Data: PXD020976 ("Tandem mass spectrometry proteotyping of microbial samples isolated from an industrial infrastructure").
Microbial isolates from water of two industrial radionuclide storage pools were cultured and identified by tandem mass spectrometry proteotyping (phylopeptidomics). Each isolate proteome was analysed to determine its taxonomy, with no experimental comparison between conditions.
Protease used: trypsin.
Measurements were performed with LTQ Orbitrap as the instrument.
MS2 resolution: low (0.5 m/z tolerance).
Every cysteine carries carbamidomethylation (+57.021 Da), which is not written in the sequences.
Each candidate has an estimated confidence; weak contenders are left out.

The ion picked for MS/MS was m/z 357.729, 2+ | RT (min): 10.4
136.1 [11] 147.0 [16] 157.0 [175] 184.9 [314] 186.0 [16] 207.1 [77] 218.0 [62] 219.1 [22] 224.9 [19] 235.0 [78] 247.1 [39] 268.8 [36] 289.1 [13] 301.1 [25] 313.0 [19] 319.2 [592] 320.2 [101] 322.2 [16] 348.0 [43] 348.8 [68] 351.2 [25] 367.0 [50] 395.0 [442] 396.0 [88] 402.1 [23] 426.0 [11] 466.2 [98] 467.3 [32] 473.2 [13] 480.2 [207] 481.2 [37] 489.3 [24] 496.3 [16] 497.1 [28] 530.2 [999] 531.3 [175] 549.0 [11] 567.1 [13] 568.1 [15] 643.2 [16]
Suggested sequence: ALGALAAK - very strong, 99%
Calculated monoisotopic mass: 713.4436 Da
Share of listed intensity explained: 44%
Precursor neutral mass: 713.443 Da
Order taken from the database: A1-L2, G3-A4
Fragment ions: 147.0 (y1); 157.0 (a2); 184.9 (b2); 218.0 (y2); 289.1 (y3); 402.1 (y4); 497.1 (b6); 530.2 (y6); 531.3 (y6 M+1)